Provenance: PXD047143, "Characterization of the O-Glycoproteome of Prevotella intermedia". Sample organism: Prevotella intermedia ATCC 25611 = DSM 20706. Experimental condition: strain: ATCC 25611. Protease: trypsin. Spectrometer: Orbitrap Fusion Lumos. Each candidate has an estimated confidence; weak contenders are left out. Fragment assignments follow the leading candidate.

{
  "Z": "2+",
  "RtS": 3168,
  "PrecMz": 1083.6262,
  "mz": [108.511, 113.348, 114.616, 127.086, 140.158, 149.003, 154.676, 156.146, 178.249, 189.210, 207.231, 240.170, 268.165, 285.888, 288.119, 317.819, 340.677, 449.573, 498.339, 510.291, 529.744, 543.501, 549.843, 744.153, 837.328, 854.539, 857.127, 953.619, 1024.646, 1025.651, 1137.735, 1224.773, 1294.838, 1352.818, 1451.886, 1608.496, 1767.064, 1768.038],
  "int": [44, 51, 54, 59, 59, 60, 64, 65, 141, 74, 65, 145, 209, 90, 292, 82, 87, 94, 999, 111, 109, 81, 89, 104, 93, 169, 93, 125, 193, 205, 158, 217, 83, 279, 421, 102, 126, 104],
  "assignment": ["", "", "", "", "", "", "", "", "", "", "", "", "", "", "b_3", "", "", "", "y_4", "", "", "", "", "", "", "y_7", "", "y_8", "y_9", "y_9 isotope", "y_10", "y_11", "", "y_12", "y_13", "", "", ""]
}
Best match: SEAINSIVQSIAVIKDPILR - 90%
Chemical formula: C96H168N26O30 | Calculated mass: 2165.2420 Da | Error: -1.9 ppm | From protein: DNA primase (dnaG, A0AAD1BIS9) | Protein positions: 392-411 | Order not fixed by the main ion series: S1-A3, I4-I7, I14-D16, P17-R20